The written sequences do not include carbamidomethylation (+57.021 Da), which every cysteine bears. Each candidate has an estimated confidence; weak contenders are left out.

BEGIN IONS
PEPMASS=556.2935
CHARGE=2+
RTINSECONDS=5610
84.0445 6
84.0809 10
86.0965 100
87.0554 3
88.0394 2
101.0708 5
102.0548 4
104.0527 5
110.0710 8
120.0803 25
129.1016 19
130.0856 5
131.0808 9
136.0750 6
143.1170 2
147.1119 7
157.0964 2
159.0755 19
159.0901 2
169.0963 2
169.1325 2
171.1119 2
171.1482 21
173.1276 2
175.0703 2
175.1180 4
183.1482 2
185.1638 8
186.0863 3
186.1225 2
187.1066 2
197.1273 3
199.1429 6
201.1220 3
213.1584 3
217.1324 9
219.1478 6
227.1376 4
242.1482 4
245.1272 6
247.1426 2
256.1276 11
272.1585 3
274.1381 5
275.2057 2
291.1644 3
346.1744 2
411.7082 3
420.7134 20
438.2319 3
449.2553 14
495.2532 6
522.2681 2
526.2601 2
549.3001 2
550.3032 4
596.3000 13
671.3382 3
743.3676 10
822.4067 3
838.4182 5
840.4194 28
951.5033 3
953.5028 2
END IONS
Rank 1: SALPFTGFGSK (99%)
Monoisotopic mass: 1110.5710 Da; Precursor mass error: +1.3 ppm; Intensity explained: 64%; Bonds covered: 8 of 10; From protein: PDZ and LIM domain 1 (elfin) (PDLIM1, A0A671XU00); Residues: 122-132; Neutral mass: 1110.572 Da; Residues whose order the peaks leave open: S1-A2, G9-S10
Peak assignments:
m/z 147.1119: y1
m/z 291.1644: y3
m/z 438.2319: y4
m/z 495.2532: y5
m/z 596.3000: y6
m/z 743.3676: y7
m/z 840.4194: y8
m/z 420.7134: y8^2
m/z 953.5028: y9
m/z 159.0755: b2
m/z 272.1585: b3
m/z 129.1016: y1-H2O
m/z 130.0856: y1-NH3
m/z 274.1381: y3-NH3
m/z 822.4067: y8-H2O
m/z 411.7082: y8-H2O^2
m/z 131.0808: a2
m/z 217.1324: PF-CO internal
m/z 245.1272: PF internal
m/z 346.1744: PFT internal
m/z 84.0809: immonium K-NH3
m/z 86.0965: immonium L/I
m/z 120.0803: immonium F

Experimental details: Taxonomy: Sparus aurata. enzyme=trypsin. The spectra were recorded on Q Exactive.